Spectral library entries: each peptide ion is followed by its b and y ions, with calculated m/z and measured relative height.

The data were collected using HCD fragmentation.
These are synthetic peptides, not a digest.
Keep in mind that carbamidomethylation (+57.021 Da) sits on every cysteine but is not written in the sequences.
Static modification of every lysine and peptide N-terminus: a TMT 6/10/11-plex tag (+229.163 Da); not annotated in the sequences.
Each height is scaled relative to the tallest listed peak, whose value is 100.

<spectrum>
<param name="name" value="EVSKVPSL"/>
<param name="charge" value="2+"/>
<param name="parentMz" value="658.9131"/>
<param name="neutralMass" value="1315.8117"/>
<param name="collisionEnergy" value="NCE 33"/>
<ions>
  <p Mz="316.187" I="15" label="y3"/>
  <p Mz="359.213" I="17" label="b1"/>
  <p Mz="415.255" I="2" label="y4"/>
  <p Mz="451.789" I="19" label="b4++"/>
  <p Mz="458.281" I="9" label="b2"/>
  <p Mz="501.323" I="100" label="b5++"/>
  <p Mz="545.313" I="3" label="b3"/>
  <p Mz="549.850" I="3" label="b6++"/>
  <p Mz="593.366" I="20" label="b7++"/>
  <p Mz="859.545" I="7" label="y6"/>
  <p Mz="902.571" I="4" label="b4"/>
  <p Mz="958.613" I="7" label="y7"/>
  <p Mz="1001.640" I="8" label="b5"/>
</ions>
</spectrum>

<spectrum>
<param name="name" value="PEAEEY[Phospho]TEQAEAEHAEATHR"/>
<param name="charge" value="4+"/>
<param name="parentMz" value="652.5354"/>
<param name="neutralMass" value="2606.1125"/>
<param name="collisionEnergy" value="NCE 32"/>
<ions>
  <p Mz="175.119" I="15" label="y1"/>
  <p Mz="312.178" I="6" label="y2"/>
  <p Mz="411.204" I="19" label="y7++"/>
  <p Mz="413.226" I="5" label="y3"/>
  <p Mz="450.545" I="1" label="y12+++"/>
  <p Mz="456.266" I="30" label="b2"/>
  <p Mz="475.726" I="8" label="y8++"/>
  <p Mz="484.263" I="13" label="y4"/>
  <p Mz="511.244" I="26" label="y9++"/>
  <p Mz="527.303" I="48" label="b3"/>
  <p Mz="575.765" I="39" label="y10++"/>
  <p Mz="611.284" I="100" label="y11++"/>
  <p Mz="613.305" I="16" label="y5"/>
  <p Mz="656.345" I="72" label="b4"/>
  <p Mz="675.313" I="57" label="y12++"/>
  <p Mz="684.342" I="25" label="y6"/>
  <p Mz="739.835" I="41" label="y13++"/>
  <p Mz="785.388" I="79" label="b5"/>
  <p Mz="790.358" I="38" label="y14++"/>
  <p Mz="821.401" I="18" label="y7"/>
  <p Mz="911.873" I="14" label="y15++"/>
  <p Mz="950.444" I="7" label="y8"/>
  <p Mz="976.395" I="3" label="y16++"/>
  <p Mz="1021.481" I="9" label="y9"/>
  <p Mz="1028.417" I="30" label="b6"/>
  <p Mz="1129.465" I="8" label="b7"/>
  <p Mz="1150.524" I="4" label="y10"/>
  <p Mz="1221.561" I="3" label="y11"/>
  <p Mz="1258.508" I="8" label="b8"/>
</ions>
</spectrum>

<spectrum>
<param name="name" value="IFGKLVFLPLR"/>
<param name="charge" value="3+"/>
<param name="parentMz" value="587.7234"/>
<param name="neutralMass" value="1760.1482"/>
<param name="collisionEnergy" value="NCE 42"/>
<ions>
  <p Mz="175.119" I="100" label="y1"/>
  <p Mz="343.254" I="50" label="b1"/>
  <p Mz="385.256" I="28" label="y3"/>
  <p Mz="452.805" I="31" label="b4++"/>
  <p Mz="490.323" I="14" label="b2"/>
  <p Mz="498.340" I="7" label="y4"/>
  <p Mz="509.347" I="65" label="b5++"/>
  <p Mz="558.881" I="95" label="b6++"/>
  <p Mz="607.913" I="5" label="y8++"/>
  <p Mz="632.415" I="90" label="b7++"/>
  <p Mz="636.424" I="17" label="y9++"/>
  <p Mz="645.408" I="18" label="y5"/>
  <p Mz="688.957" I="37" label="b8++"/>
  <p Mz="709.958" I="42" label="y10++"/>
  <p Mz="744.477" I="16" label="y6"/>
  <p Mz="794.026" I="8" label="b10++"/>
  <p Mz="857.561" I="9" label="y7"/>
  <p Mz="1263.823" I="7" label="b7"/>
</ions>
</spectrum>

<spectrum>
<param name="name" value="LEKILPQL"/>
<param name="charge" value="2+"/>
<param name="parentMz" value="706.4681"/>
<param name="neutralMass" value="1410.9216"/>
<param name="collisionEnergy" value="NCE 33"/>
<ions>
  <p Mz="260.160" I="4" label="y2"/>
  <p Mz="343.254" I="5" label="b1"/>
  <p Mz="357.213" I="46" label="y3"/>
  <p Mz="470.297" I="4" label="y4"/>
  <p Mz="471.823" I="29" label="b4++"/>
  <p Mz="528.365" I="100" label="b5++"/>
  <p Mz="576.891" I="5" label="b6++"/>
  <p Mz="640.921" I="19" label="b7++"/>
  <p Mz="829.555" I="2" label="b3"/>
  <p Mz="942.639" I="5" label="b4"/>
  <p Mz="1055.723" I="11" label="b5"/>
</ions>
</spectrum>

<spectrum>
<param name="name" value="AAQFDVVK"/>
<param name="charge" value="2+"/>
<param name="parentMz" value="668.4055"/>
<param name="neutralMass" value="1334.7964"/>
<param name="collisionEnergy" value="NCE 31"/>
<ions>
  <p Mz="301.207" I="39" label="b1"/>
  <p Mz="372.244" I="39" label="b2"/>
  <p Mz="376.276" I="56" label="y1"/>
  <p Mz="475.344" I="28" label="y2"/>
  <p Mz="500.303" I="36" label="b3"/>
  <p Mz="574.413" I="83" label="y3"/>
  <p Mz="647.371" I="14" label="b4"/>
  <p Mz="689.440" I="30" label="y4"/>
  <p Mz="762.398" I="100" label="b5"/>
  <p Mz="836.508" I="36" label="y5"/>
  <p Mz="861.467" I="32" label="b6"/>
  <p Mz="960.535" I="39" label="b7"/>
  <p Mz="964.567" I="24" label="y6"/>
  <p Mz="1035.604" I="40" label="y7"/>
</ions>
</spectrum>

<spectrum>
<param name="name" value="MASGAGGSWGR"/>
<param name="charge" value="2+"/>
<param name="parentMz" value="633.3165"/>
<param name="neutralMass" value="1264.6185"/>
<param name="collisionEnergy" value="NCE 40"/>
<ions>
  <p Mz="175.119" I="78" label="y1"/>
  <p Mz="232.140" I="14" label="y2"/>
  <p Mz="361.211" I="99" label="b1"/>
  <p Mz="418.220" I="11" label="y3"/>
  <p Mz="432.248" I="51" label="b2"/>
  <p Mz="505.252" I="7" label="y4"/>
  <p Mz="519.280" I="30" label="b3"/>
  <p Mz="562.273" I="8" label="y5"/>
  <p Mz="576.301" I="34" label="b4"/>
  <p Mz="619.295" I="18" label="y6"/>
  <p Mz="647.338" I="41" label="b5"/>
  <p Mz="690.332" I="12" label="y7"/>
  <p Mz="704.360" I="33" label="b6"/>
  <p Mz="747.353" I="28" label="y8"/>
  <p Mz="761.381" I="57" label="b7"/>
  <p Mz="834.385" I="58" label="y9"/>
  <p Mz="848.413" I="100" label="b8"/>
  <p Mz="905.422" I="98" label="y10"/>
  <p Mz="1034.493" I="12" label="b9"/>
</ions>
</spectrum>

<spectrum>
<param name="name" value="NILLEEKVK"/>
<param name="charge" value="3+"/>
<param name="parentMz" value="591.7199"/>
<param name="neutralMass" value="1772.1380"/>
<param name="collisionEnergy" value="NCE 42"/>
<ions>
  <p Mz="344.213" I="100" label="b1"/>
  <p Mz="376.276" I="77" label="y1"/>
  <p Mz="416.805" I="23" label="y3++"/>
  <p Mz="457.297" I="68" label="b2"/>
  <p Mz="475.344" I="41" label="y2"/>
  <p Mz="481.326" I="23" label="y4++"/>
  <p Mz="545.847" I="17" label="y5++"/>
  <p Mz="570.381" I="63" label="b3"/>
  <p Mz="602.389" I="24" label="y6++"/>
  <p Mz="649.908" I="18" label="b7++"/>
  <p Mz="658.931" I="32" label="y7++"/>
  <p Mz="683.465" I="29" label="b4"/>
  <p Mz="699.442" I="9" label="b8++"/>
  <p Mz="715.473" I="15" label="y8++"/>
  <p Mz="812.508" I="22" label="b5"/>
  <p Mz="832.602" I="8" label="y3"/>
  <p Mz="941.551" I="18" label="b6"/>
  <p Mz="961.645" I="8" label="y4"/>
  <p Mz="1090.687" I="12" label="y5"/>
  <p Mz="1203.771" I="9" label="y6"/>
  <p Mz="1316.855" I="3" label="y7"/>
</ions>
</spectrum>

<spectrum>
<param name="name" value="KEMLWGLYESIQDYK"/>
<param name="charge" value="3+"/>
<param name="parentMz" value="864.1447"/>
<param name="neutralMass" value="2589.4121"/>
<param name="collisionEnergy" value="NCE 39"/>
<ions>
  <p Mz="294.218" I="2" label="b1++"/>
  <p Mz="358.739" I="19" label="b2++"/>
  <p Mz="376.276" I="26" label="y1"/>
  <p Mz="424.259" I="30" label="b3++"/>
  <p Mz="480.801" I="32" label="b4++"/>
  <p Mz="539.339" I="55" label="y2"/>
  <p Mz="573.841" I="24" label="b5++"/>
  <p Mz="587.428" I="5" label="b1"/>
  <p Mz="602.352" I="100" label="b6++"/>
  <p Mz="654.366" I="24" label="y3"/>
  <p Mz="658.894" I="47" label="b7++"/>
  <p Mz="716.471" I="7" label="b2"/>
  <p Mz="740.425" I="15" label="b8++"/>
  <p Mz="782.425" I="23" label="y4"/>
  <p Mz="804.947" I="15" label="b9++"/>
  <p Mz="847.511" I="10" label="b3"/>
  <p Mz="848.463" I="7" label="b10++"/>
  <p Mz="895.509" I="6" label="y5"/>
  <p Mz="960.595" I="9" label="b4"/>
  <p Mz="982.541" I="10" label="y6"/>
  <p Mz="1111.583" I="6" label="y7"/>
  <p Mz="1146.675" I="3" label="b5"/>
  <p Mz="1203.696" I="7" label="b6"/>
  <p Mz="1274.647" I="3" label="y8"/>
  <p Mz="1316.780" I="3" label="b7"/>
</ions>
</spectrum>

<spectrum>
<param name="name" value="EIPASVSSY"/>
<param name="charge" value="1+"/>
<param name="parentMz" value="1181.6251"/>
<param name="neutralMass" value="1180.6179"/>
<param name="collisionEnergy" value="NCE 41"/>
<ions>
  <p Mz="182.081" I="2" label="y1"/>
  <p Mz="269.113" I="1" label="y2"/>
  <p Mz="359.213" I="100" label="b1"/>
  <p Mz="472.297" I="23" label="b2"/>
  <p Mz="569.350" I="6" label="b3"/>
  <p Mz="640.387" I="7" label="b4"/>
  <p Mz="727.419" I="4" label="b5"/>
</ions>
</spectrum>

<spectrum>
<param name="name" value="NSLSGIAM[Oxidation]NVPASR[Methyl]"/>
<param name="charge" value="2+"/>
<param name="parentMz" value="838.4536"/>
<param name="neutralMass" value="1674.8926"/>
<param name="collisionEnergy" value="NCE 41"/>
<ions>
  <p Mz="189.135" I="89" label="y1"/>
  <p Mz="276.167" I="10" label="y2"/>
  <p Mz="344.213" I="83" label="b1"/>
  <p Mz="431.245" I="100" label="b2"/>
  <p Mz="444.257" I="56" label="y4"/>
  <p Mz="543.325" I="16" label="y5"/>
  <p Mz="544.329" I="56" label="b3"/>
  <p Mz="631.361" I="41" label="b4"/>
  <p Mz="657.368" I="21" label="y6"/>
  <p Mz="688.383" I="91" label="b5"/>
  <p Mz="801.467" I="59" label="b6"/>
  <p Mz="872.504" I="45" label="b7"/>
</ions>
</spectrum>

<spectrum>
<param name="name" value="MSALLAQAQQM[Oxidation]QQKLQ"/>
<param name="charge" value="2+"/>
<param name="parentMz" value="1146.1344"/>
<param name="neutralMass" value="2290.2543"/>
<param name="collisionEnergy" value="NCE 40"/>
<ions>
  <p Mz="147.076" I="2" label="y1"/>
  <p Mz="361.211" I="30" label="b1"/>
  <p Mz="448.243" I="42" label="b2"/>
  <p Mz="519.280" I="93" label="b3"/>
  <p Mz="617.418" I="17" label="y3"/>
  <p Mz="632.364" I="100" label="b4"/>
  <p Mz="745.448" I="66" label="b5"/>
  <p Mz="816.485" I="30" label="b6"/>
  <p Mz="873.536" I="7" label="y5"/>
  <p Mz="944.544" I="21" label="b7"/>
  <p Mz="1015.581" I="11" label="b8"/>
  <p Mz="1016.558" I="3" label="b14++"/>
  <p Mz="1143.639" I="7" label="b9"/>
  <p Mz="1271.698" I="3" label="b10"/>
</ions>
</spectrum>

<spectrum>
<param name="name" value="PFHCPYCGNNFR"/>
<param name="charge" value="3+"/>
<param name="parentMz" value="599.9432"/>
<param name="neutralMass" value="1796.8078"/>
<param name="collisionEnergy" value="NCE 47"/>
<ions>
  <p Mz="175.119" I="22" label="y1"/>
  <p Mz="306.179" I="11" label="b3++"/>
  <p Mz="322.187" I="7" label="y2"/>
  <p Mz="327.223" I="6" label="b1"/>
  <p Mz="386.194" I="4" label="b4++"/>
  <p Mz="436.230" I="3" label="y3"/>
  <p Mz="474.291" I="100" label="b2"/>
  <p Mz="550.273" I="3" label="y4"/>
  <p Mz="607.295" I="12" label="y5"/>
  <p Mz="611.350" I="21" label="b3"/>
  <p Mz="767.325" I="14" label="y6"/>
  <p Mz="771.381" I="2" label="b4"/>
  <p Mz="930.389" I="7" label="y7"/>
  <p Mz="1027.441" I="7" label="y8"/>
</ions>
</spectrum>

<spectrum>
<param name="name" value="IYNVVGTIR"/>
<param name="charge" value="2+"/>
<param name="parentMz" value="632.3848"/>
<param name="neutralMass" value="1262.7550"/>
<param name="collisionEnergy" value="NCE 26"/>
<ions>
  <p Mz="175.119" I="91" label="y1"/>
  <p Mz="288.203" I="8" label="y2"/>
  <p Mz="343.254" I="80" label="b1"/>
  <p Mz="446.272" I="18" label="y4"/>
  <p Mz="506.318" I="25" label="b2"/>
  <p Mz="545.341" I="14" label="y5"/>
  <p Mz="620.361" I="21" label="b3"/>
  <p Mz="644.409" I="6" label="y6"/>
  <p Mz="719.429" I="41" label="b4"/>
  <p Mz="758.452" I="24" label="y7"/>
  <p Mz="818.497" I="48" label="b5"/>
  <p Mz="875.519" I="23" label="b6"/>
  <p Mz="921.515" I="100" label="y8"/>
  <p Mz="976.567" I="35" label="b7"/>
  <p Mz="1089.651" I="44" label="b8"/>
</ions>
</spectrum>